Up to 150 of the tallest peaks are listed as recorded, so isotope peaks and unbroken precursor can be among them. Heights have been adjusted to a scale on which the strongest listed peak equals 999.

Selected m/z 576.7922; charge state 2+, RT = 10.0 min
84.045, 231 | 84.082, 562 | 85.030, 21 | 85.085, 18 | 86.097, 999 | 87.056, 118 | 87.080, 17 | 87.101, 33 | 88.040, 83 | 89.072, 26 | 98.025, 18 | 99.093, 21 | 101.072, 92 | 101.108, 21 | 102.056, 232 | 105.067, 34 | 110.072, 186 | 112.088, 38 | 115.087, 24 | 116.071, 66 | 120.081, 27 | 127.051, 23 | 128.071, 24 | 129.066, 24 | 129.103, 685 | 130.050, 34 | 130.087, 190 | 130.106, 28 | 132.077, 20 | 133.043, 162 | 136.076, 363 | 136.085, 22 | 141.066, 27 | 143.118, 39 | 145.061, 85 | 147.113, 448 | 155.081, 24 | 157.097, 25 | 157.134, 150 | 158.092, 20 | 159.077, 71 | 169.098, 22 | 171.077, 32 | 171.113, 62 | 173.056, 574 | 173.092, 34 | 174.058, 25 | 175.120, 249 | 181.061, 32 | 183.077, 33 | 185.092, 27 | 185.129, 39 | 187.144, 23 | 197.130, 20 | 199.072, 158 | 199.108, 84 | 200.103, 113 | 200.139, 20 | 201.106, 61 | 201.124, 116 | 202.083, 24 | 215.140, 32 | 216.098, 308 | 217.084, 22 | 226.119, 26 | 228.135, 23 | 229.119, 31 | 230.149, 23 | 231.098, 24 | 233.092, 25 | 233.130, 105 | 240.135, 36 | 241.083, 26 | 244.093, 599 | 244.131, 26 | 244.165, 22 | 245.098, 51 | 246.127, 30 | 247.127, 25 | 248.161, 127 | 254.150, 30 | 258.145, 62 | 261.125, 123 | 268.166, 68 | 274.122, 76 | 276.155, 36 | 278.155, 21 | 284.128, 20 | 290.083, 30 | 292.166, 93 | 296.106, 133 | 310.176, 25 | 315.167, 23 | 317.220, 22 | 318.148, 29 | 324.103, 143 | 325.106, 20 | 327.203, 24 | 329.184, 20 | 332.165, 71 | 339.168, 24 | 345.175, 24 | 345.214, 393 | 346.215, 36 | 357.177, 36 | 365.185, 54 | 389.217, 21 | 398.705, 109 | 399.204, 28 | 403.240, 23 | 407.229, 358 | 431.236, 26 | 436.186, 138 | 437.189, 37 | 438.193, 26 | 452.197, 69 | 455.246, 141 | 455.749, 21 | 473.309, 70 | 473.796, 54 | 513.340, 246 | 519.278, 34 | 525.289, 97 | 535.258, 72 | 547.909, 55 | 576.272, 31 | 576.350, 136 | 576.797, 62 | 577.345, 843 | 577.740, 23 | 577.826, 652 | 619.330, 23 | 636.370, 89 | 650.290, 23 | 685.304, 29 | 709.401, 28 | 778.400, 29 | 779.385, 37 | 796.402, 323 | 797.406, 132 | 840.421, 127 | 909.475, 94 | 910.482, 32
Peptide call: DGAIC[Carbamidomethyl]YKPTK [99%]
Modified residues: carbamidomethylation on C5
Chemical formula: C50H81N13O16S
Monoisotopic mass: 1151.5645 Da
Error: +4.6 ppm
Share of listed intensity explained: 56%
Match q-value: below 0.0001
Source protein: Lymphocyte antigen 75 (Ly75, Q60767)
Residues: 1508-1517
Taxon: Mus musculus
Annotated peaks:
ion	m/z
K-17 immonium	84.082
K-17 immonium M+1	85.085
L/I immonium	86.097
L/I immonium M+1	87.101
a1	88.040
int(GA-28)	101.072
K immonium	101.108
int(GA)	129.066
y1-18	129.103
y1-17	130.087
y1-18 M+1	130.106
C(cam) immonium	133.043
Y immonium	136.076
a2	145.061
y1	147.113
int(AI-28)	157.134
int(PT-28)	171.113
b2	173.056
b2 M+1	174.058
int(AI)	185.129
int(PT)	199.108
a3	216.098
y2-18	230.149
b3	244.093
b3 M+1	245.098
int(IC[Carbamidomethyl]-28)	246.127
y2	248.161
int(IC[Carbamidomethyl])	274.122
int(YK)	292.166
int(C[Carbamidomethyl]Y-28)	296.106
y5-17^2+	310.176
int(C[Carbamidomethyl]Y)	324.103
int(C[Carbamidomethyl]Y) M+1	325.106
y3-18	327.203
a4	329.184
b4-18	339.168
y3	345.214
y3 M+1	346.215
b4	357.177
int(YKP)	389.217
y6^2+	398.705
y6^2+ M+1	399.204
int(IC[Carbamidomethyl]Y)	437.189
int(C[Carbamidomethyl]YK)	452.197
y7^2+	455.246
y7^2+ M+1	455.749
y4	473.309
y9^2+	519.278
y5	636.370
y6-18	778.400
y6-17	779.385
y6	796.402
y6 M+1	797.406
y7	909.475
y7 M+1	910.482

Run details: Species of origin: Mus musculus. Experimental condition: strain: GAN-KP gastric cancer cells; material: extracellular vesicles from conditioned medium. Protein cleavage by trypsin. Run on Q Exactive.